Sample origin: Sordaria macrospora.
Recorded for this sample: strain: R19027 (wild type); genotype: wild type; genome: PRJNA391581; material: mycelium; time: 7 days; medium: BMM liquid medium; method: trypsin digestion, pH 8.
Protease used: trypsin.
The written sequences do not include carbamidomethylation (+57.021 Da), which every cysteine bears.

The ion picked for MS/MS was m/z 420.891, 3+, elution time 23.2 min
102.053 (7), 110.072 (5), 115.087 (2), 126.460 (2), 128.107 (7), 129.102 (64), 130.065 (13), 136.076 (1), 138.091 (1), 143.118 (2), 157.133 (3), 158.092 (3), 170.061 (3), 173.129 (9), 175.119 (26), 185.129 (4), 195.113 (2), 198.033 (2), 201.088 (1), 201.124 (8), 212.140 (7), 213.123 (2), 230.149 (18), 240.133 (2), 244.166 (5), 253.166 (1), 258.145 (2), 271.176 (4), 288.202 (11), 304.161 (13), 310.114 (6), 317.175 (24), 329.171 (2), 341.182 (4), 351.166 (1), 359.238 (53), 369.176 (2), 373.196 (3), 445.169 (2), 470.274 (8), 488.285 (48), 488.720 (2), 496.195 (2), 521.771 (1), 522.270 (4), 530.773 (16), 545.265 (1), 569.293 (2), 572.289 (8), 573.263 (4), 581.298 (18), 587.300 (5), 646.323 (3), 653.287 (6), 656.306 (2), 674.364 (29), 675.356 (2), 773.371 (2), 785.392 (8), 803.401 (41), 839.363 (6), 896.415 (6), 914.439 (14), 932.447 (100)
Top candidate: VTKEEWEAIR
How sure: very strong, 99%
Mods: none; Formula: C56H89N15O18; Matched intensity: 70%; Backbone bonds with an ion: 9 of 9; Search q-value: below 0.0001; Residues the ladder does not order: none
Interpreted peaks: 102.053 = imm(E), 157.133 = internal AI-28, 158.092 = y1-17, 173.129 = a2, 175.119 = y1, 185.129 = internal AI, 201.088 = internal EA, 201.124 = b2, 212.140 = internal TK-18, 230.149 = internal TK, 240.133 = internal KE-18, 258.145 = internal KE, 271.176 = y2-17, 288.202 = y2, 329.171 = y5-17^2, 359.238 = y3, 445.169 = internal EEW, 470.274 = y4-18, 488.285 = y4, 521.771 = y8-18^2, 530.773 = y8^2, 569.293 = b5-18, 572.289 = y9-18^2, 573.263 = internal KEEW, 581.298 = y9^2, 587.300 = b5, 674.364 = y5, 773.371 = b6, 785.392 = y6-18, 803.401 = y6, 914.439 = y7-18, 932.447 = y7